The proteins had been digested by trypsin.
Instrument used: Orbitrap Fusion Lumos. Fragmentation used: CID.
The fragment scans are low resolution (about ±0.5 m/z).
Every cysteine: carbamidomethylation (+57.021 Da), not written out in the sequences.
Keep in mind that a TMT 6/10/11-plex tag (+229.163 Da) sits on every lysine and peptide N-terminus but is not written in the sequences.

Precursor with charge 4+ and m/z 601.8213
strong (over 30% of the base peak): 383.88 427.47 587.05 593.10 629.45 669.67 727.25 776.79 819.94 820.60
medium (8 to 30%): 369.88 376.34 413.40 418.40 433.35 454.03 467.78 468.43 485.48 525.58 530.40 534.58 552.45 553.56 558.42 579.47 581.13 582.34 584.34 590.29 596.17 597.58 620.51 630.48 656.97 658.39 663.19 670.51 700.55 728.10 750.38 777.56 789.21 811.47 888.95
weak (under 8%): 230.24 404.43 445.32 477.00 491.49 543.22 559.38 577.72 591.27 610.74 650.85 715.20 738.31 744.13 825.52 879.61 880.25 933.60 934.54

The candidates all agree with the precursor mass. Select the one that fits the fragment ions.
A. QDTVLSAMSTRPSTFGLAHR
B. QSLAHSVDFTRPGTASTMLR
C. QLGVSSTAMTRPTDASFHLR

Candidate B: QSLAHSVDFTRPGTASTMLR. Matching b and y ions: 6 for A, 18 for B and 4 for C.

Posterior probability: 99%
Peak labels: y13++ = 727.25; y14++ = 776.79; b4 = 629.45; y16+++ = 593.10; y12++ = 669.67; b6++ = 427.47; y15++ = 819.94; b5++ = 383.88; b4 isotope = 630.48; b8++ = 534.58; b3 = 558.42; y11++ = 596.17; y5-NH3 = 590.29; a3 = 530.40; precursor-H2O++++ = 597.58; b10++ = 658.39; y9 = 933.60; b2 = 445.32; b3 isotope = 559.38; y16-H2O++ = 879.61; a6 = 825.52; b7++ = 477.00